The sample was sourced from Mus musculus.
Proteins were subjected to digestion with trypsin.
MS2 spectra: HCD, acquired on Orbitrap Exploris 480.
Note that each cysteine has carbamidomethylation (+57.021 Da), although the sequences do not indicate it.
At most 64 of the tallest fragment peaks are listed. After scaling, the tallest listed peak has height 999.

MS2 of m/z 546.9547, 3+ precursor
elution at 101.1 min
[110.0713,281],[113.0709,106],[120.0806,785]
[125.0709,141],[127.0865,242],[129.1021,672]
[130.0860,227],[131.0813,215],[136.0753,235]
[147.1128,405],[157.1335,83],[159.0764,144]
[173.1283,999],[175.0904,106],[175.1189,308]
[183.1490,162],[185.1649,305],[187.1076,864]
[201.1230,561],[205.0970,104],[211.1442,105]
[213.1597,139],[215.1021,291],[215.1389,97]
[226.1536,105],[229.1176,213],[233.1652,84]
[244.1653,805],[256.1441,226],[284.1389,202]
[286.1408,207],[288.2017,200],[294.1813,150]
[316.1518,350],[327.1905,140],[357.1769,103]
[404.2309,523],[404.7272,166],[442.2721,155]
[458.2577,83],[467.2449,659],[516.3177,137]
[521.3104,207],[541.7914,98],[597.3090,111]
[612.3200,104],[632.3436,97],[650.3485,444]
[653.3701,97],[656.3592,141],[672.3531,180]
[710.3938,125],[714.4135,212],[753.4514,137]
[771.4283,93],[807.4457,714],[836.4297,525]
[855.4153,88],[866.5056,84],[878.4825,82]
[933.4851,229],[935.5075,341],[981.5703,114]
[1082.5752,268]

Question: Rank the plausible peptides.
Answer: SLDLQFGAPGHVELR 0.90

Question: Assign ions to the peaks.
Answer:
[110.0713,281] [Imm-H],[113.0709,106] [unknown],[120.0806,785] [Imm-F]
[125.0709,141] [unknown],[127.0865,242] [unknown],[129.1021,672] [unknown]
[130.0860,227] [unknown],[131.0813,215] [unknown],[136.0753,235] [unknown]
[147.1128,405] [unknown],[157.1335,83] [unknown],[159.0764,144] [unknown]
[173.1283,999] [a2],[175.0904,106] [unknown],[175.1189,308] [y1]
[183.1490,162] [unknown],[185.1649,305] [unknown],[187.1076,864] [unknown]
[201.1230,561] [b2],[205.0970,104] [unknown],[211.1442,105] [unknown]
[213.1597,139] [unknown],[215.1021,291] [unknown],[215.1389,97] [unknown]
[226.1536,105] [unknown],[229.1176,213] [unknown],[233.1652,84] [unknown]
[244.1653,805] [unknown],[256.1441,226] [unknown],[284.1389,202] [unknown]
[286.1408,207] [unknown],[288.2017,200] [y2],[294.1813,150] [unknown]
[316.1518,350] [b3],[327.1905,140] [y5++],[357.1769,103] [internal DLQ]
[404.2309,523] [y7++],[404.7272,166] [unknown],[442.2721,155] [unknown]
[458.2577,83] [unknown],[467.2449,659] [unknown],[516.3177,137] [y4]
[521.3104,207] [unknown],[541.7914,98] [y10++],[597.3090,111] [y11-NH3++]
[612.3200,104] [unknown],[632.3436,97] [unknown],[650.3485,444] [unknown]
[653.3701,97] [y5],[656.3592,141] [unknown],[672.3531,180] [unknown]
[710.3938,125] [y6],[714.4135,212] [unknown],[753.4514,137] [unknown]
[771.4283,93] [unknown],[807.4457,714] [y7],[836.4297,525] [unknown]
[855.4153,88] [unknown],[866.5056,84] [unknown],[878.4825,82] [y8]
[933.4851,229] [unknown],[935.5075,341] [y9],[981.5703,114] [unknown]
[1082.5752,268] [y10]
Probable co-eluting peptide: DVAIKEPLVDVVDPK, 3+, precursor 546.31. Ions: 147.1128 [y1], 215.1021 [b2], 244.1653 [y2], 286.1408 [b3], 458.2577 [y4], 656.3592 [b6], 672.3531 [y6], 771.4283 [y7]